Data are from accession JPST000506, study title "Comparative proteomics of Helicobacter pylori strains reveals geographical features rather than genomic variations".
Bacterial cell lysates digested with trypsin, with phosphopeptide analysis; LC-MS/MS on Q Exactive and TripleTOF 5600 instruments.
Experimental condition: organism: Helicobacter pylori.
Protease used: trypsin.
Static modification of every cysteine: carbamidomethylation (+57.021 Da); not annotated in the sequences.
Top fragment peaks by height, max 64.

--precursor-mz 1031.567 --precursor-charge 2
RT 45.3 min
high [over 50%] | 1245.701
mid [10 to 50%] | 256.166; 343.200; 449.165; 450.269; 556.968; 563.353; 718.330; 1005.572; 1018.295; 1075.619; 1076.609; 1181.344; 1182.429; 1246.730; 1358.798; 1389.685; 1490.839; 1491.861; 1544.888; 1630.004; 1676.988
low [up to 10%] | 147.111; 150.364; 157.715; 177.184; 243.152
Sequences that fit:
1) VGVFDADIGLANLDVIFGVK: 90%
Formula: C96H152N22O28 | Monoisotopic mass: 2061.1146 Da | Matched intensity: 48% | Bonds covered: 8 of 19 | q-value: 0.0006 | Neutral mass: 2061.119 Da | Order not fixed by the main ion series: V1-V3, F4-D5, A6-D7, G9-L10, A11-V15, F17-V19
Fragment ions:
147.111: y1
256.166: b3
449.165: internal FDAD
450.269: y4
563.353: y5
1075.619: y10
1245.701: y12
1358.798: y13
1544.888: y15